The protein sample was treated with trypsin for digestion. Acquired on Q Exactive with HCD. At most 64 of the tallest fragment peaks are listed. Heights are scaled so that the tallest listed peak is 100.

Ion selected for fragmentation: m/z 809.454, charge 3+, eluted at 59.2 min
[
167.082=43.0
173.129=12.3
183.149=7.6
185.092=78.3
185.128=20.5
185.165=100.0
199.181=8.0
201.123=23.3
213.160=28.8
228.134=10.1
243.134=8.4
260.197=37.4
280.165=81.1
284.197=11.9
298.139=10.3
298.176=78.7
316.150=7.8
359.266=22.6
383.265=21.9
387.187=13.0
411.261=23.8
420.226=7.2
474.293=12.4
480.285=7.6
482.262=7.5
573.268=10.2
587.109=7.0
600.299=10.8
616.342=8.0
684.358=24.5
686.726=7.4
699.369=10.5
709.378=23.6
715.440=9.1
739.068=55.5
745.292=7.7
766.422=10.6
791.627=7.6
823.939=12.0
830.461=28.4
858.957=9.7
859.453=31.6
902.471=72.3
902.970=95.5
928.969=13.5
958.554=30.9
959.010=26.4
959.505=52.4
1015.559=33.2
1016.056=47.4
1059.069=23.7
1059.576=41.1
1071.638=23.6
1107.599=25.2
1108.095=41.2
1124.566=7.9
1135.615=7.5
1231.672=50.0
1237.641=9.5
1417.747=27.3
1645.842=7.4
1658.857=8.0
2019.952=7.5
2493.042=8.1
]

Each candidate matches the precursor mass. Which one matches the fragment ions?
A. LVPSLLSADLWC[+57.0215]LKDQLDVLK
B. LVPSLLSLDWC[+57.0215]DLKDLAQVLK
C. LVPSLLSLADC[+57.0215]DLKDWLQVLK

A. b and y ions that find a matching peak: 18 for A, 9 for B and 11 for C.

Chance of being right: 99%
Fragment annotation:
m/z 185.17: a2
m/z 213.16: b2
m/z 260.20: y2
m/z 280.17: internal PSL-H2O
m/z 298.18: internal PSL
m/z 359.27: y3
m/z 387.19: internal LSAD
m/z 411.26: internal PSLL
m/z 474.29: y4
m/z 616.34: y10^2+
m/z 709.38: y11^2+
m/z 715.44: y6
m/z 830.46: y7
m/z 858.96: y14^2+
m/z 902.47: y15^2+
m/z 902.97: y15^2+ M+1
m/z 958.55: y8
m/z 959.01: y16^2+
m/z 959.51: y16^2+ M+1
m/z 1015.56: y17^2+
m/z 1016.06: y17^2+ M+1
m/z 1059.07: y18^2+
m/z 1059.58: y18^2+ M+1
m/z 1071.64: y9
m/z 1107.60: y19^2+
m/z 1108.10: y19^2+ M+1
m/z 1231.67: y10
m/z 1417.75: y11